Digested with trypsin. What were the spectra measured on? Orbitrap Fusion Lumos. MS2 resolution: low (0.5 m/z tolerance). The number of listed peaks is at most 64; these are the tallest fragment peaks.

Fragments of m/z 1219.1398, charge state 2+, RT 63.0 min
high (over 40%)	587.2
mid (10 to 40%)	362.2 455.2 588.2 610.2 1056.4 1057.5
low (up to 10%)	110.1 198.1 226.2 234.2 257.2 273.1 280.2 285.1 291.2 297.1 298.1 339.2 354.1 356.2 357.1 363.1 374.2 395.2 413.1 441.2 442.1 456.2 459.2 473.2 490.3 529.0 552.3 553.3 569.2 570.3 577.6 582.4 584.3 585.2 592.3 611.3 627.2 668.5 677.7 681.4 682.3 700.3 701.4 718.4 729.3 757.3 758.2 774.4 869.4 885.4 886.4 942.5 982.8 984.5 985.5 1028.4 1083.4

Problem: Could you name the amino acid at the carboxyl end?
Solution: Lysine [K].

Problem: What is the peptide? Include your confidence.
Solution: SQTVHFQDNPVTVANVIPQAGSK
Reliability: strong

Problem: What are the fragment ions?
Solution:
ion	m/z
imm H	110.1
b2-H2O	198.1
y2	234.2
y3-H2O	273.1
y3	291.2
y4	362.2
y4 13C	363.1
y5-NH3	473.2
y5	490.3
y6	587.2
y6 13C	588.2
b6 or y7	700.3
y10	984.5
y10 13C	985.5
b9	1057.5

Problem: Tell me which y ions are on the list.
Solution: y2, y3, y4, y5, y6 and y10.

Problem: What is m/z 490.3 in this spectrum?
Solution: Peak at m/z 490.3, assigned y5: the last 5 residues (QAGSK), charge 1+.